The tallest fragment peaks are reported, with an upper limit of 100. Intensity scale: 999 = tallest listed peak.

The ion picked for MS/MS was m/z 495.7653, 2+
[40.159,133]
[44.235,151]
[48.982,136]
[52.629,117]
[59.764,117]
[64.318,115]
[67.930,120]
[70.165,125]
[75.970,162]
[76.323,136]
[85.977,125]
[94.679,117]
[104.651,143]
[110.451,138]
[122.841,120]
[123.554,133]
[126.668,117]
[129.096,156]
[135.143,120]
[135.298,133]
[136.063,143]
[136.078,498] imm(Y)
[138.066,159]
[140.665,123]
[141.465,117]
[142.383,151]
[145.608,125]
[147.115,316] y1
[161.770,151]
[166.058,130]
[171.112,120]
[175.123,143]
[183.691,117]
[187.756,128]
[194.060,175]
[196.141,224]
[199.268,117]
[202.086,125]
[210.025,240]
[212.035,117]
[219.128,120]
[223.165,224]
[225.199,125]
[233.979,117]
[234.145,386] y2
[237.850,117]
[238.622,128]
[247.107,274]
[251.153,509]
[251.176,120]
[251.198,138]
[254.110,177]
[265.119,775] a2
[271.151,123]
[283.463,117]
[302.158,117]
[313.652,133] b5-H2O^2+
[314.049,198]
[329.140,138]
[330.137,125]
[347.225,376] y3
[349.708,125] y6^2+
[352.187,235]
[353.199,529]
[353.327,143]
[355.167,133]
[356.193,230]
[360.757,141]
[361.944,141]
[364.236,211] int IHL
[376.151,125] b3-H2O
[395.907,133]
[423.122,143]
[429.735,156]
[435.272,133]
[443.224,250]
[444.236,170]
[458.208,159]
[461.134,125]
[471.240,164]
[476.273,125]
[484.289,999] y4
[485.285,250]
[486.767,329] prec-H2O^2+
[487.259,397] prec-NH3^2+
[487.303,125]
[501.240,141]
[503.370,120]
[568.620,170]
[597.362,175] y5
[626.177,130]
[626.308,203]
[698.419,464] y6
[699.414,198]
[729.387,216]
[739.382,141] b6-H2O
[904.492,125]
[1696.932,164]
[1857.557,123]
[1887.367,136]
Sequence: EYTIHLSK (prob. 0.99)
Mods: none
Calculated mass: 989.5182 Da
Error: -2.2 ppm
Backbone bonds with an ion: 6 of 7
Precursor neutral mass: 989.516 Da
Order not shown by the fragments: E1-Y2

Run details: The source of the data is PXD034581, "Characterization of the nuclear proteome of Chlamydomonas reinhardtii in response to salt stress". Organism of origin: Chlamydomonas reinhardtii. The study examines how the green alga Chlamydomonas reinhardtii adapts to moderate salt stress, which raises neutral lipid content without slowing growth. Exponential-phase cultures were given 0.1 M NaCl or plain TAP medium for 24 hours, and the nuclear proteome was compared in three biological replicates per condition. Conditions of this sample: strain: CC-503 cw92 mt+; material: cells; extract: nuclear proteins; medium: TAP medium; time: 24 h. The proteins had been digested by trypsin. The peptides were measured on maXis.